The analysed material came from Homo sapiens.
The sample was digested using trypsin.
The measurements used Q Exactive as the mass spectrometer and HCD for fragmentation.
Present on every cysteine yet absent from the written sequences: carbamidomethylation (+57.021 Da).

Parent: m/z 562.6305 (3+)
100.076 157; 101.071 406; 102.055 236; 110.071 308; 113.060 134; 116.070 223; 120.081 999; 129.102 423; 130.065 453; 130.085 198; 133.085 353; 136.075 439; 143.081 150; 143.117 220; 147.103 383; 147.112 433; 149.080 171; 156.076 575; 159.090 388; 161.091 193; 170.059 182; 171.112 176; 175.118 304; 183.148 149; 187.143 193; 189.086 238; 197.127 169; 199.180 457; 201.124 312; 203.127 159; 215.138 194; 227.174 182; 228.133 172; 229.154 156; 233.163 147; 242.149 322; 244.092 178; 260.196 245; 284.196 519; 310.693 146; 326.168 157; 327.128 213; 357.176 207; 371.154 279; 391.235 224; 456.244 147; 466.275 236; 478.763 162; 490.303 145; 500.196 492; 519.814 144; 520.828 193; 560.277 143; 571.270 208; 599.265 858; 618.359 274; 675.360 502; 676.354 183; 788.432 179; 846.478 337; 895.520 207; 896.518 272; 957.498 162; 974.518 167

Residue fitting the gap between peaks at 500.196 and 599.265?
The peaks are 99.069 apart, matching valine (V) with residue mass 99.068.

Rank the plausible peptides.
* PSGEEVLQDIQVMLK | 99%

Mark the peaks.
immonium Q 101.071 | immonium E 102.055 | y1-H2O 129.102 | y1-NH3 130.085 | y1 147.112 | y2 260.196 | int LQD 357.176 | b4 371.154 | y3 391.235 | int VLQD 456.244 | y8-H2O++ 478.763 | y4 490.303 | b5 500.196 | a6 571.270 | b6 599.265 | y5 618.359 | y7 846.478 | y8-NH3 957.498